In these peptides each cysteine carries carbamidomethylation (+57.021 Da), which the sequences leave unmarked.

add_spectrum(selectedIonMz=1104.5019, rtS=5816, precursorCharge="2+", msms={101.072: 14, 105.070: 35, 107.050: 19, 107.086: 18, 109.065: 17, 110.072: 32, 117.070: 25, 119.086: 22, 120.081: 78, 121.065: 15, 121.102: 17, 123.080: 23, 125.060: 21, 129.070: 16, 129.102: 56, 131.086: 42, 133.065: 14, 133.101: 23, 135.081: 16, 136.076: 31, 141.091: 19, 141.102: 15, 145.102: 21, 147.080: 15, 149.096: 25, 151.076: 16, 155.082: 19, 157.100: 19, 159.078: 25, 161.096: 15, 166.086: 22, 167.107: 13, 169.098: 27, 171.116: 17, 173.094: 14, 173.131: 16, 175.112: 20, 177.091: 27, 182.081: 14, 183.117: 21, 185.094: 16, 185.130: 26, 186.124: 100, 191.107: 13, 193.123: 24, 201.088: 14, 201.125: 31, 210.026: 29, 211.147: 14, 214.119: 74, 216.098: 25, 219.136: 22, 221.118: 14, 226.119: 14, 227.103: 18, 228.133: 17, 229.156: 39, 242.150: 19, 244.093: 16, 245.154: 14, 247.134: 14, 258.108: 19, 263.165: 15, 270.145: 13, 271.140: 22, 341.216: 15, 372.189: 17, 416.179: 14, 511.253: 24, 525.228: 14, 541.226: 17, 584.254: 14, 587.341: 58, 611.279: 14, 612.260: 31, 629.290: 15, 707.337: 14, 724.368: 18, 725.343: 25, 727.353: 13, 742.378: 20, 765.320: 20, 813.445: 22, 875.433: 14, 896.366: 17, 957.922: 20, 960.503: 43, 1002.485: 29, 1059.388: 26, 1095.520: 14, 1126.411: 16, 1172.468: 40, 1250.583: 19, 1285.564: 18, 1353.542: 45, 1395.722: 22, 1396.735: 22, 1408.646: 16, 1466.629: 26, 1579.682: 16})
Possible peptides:
* NVGTGEALINLDDMHSDMIY | 0.99
PTMs: none
Chemical formula: C93H146N24O34S2
Monoisotopic mass: 2206.9875 Da
Precursor mass error: +0.8 ppm
Intensity explained: 27%
Backbone bonds with an ion: 11 of 19
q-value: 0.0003
Organism: Homo sapiens
Neutral mass: 2206.989 Da
Residues whose order the peaks leave open: N1-V2, G5-A7, N10-L11, H15-S16, D17-I19
Ion assignments: 186.124 is a(2); 214.119 is b(2); 1353.542 is y(11); 110.072 is imm. H; 612.260 is b(7)-NH3; 136.076 is imm. Y; 1466.629 is y(12); 216.098 is GTG internal; 725.343 is b(8)-NH3; 271.140 is b(3); 742.378 is b(8); 765.320 is y(6); 258.108 is GEA internal; 724.368 is b(8)-H2O; 372.189 is b(4); 896.366 is y(7); 541.226 is y(4); 1126.411 is y(9); 341.216 is LIN internal; 629.290 is b(7); 611.279 is b(7)-H2O; 182.081 is y(1)

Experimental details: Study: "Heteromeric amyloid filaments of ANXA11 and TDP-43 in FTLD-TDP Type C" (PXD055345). Derived from Homo sapiens. Conditions of this sample: material: prefrontal cortex, sarkosyl-insoluble filament extract; clinical group: FTLD-TDP type C; extract: sarkosyl-insoluble, chymotrypsin digest; fraction: 3. Proteolysis: chymotrypsin. Instrument: Q Exactive Plus, HCD.